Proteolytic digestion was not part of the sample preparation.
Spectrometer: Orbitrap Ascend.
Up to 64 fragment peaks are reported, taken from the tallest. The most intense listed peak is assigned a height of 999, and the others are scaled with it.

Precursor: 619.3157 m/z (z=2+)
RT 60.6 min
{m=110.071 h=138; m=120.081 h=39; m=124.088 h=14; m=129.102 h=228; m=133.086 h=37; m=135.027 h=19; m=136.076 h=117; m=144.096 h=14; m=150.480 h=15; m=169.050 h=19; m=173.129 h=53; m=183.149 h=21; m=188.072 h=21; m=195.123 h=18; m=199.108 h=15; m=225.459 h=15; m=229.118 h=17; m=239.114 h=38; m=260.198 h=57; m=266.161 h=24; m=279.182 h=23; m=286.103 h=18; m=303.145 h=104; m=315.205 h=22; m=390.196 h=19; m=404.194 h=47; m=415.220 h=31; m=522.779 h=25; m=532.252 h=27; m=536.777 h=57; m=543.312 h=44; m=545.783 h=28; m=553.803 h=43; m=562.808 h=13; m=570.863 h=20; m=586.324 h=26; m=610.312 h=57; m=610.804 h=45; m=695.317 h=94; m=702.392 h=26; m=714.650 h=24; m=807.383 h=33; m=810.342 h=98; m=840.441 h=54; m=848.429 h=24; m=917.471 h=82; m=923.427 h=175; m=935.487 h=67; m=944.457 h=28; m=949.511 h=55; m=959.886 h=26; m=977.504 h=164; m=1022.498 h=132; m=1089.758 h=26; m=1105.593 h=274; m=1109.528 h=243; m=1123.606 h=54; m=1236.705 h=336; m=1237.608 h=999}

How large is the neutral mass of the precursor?
Evaluating 2 × (m/z − 1.00728) gives 1236.617 Da.

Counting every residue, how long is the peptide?
Length: 10 residues.

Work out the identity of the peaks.
110.071 (imm H), 120.081 (imm F), 136.076 (imm Y), 199.108 (b2-17), 303.145 (y2), 315.205 (b3), 404.194 (y3), 415.220 (internal-SVID), 532.252 (y4), 536.777 (b9^2), 543.312 (b5), 610.312 (p-18^2), 610.804 (p-17^2), 695.317 (y5), 810.342 (y6), 917.471 (b8-18), 923.427 (y7), 935.487 (b8), 1022.498 (y8), 1109.528 (y9)

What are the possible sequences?
KSVIDYQTHF 0.99

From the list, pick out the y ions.
y2, y3, y4, y5, y6, y7, y8 and y9.

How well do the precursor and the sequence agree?
Theoretical m/z = 619.3142, thus error = +2.4 ppm.

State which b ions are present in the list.
b3, b5, b8 and b9.

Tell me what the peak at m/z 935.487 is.
m/z 935.487 corresponds to b8, i.e. the first 8 residues (KSVIDYQT), charge 1+.